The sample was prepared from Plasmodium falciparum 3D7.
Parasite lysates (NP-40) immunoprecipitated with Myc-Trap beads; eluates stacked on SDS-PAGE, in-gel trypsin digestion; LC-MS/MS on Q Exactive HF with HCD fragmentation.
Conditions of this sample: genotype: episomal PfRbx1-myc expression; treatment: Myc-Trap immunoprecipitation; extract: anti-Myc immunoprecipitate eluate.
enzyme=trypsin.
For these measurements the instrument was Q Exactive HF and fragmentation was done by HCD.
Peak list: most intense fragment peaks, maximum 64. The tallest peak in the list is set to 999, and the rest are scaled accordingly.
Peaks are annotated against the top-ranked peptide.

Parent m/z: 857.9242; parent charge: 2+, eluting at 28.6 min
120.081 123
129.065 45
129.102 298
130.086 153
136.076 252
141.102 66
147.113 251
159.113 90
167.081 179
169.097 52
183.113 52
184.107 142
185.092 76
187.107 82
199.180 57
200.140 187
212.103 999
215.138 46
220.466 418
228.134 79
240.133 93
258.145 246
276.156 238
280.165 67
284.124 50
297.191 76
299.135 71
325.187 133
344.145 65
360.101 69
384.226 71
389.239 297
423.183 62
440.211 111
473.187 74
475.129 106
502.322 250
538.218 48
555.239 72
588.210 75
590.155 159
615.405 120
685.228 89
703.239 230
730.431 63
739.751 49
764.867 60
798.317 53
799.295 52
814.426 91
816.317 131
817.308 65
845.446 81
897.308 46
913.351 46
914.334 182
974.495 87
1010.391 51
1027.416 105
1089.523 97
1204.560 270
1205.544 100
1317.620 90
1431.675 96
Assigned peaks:
ion	m/z
y1-18	129.10
y3	389.24
y10	1204.56
y1	147.11
y4	502.32
y2-18	258.15
y2	276.16
y1-17	130.09
int PNI	325.19
y5	615.41
int PNID	440.21
int DDED	475.13
y9	1089.52
y12	1431.68
y11	1317.62
a2	159.11
y8	974.50
b2	187.11
y7	845.45
int IDDE	473.19
int PNIDD	555.24
int SPN	299.14
int DDE	360.10
int IDD	344.15
y6	730.43
y13^2+	764.87
b2-18	169.10
Potential peptides:
1. VSPNIDDEDDIIIEK	confident
Monoisotopic mass: 1713.8309 Da; Precursor error: +1.7 ppm; Matched intensity: 43%; Protein: DNA-directed RNA polymerase subunit beta (PF3D7_0215700, O96236); Position in protein: 890-904; Species: Plasmodium falciparum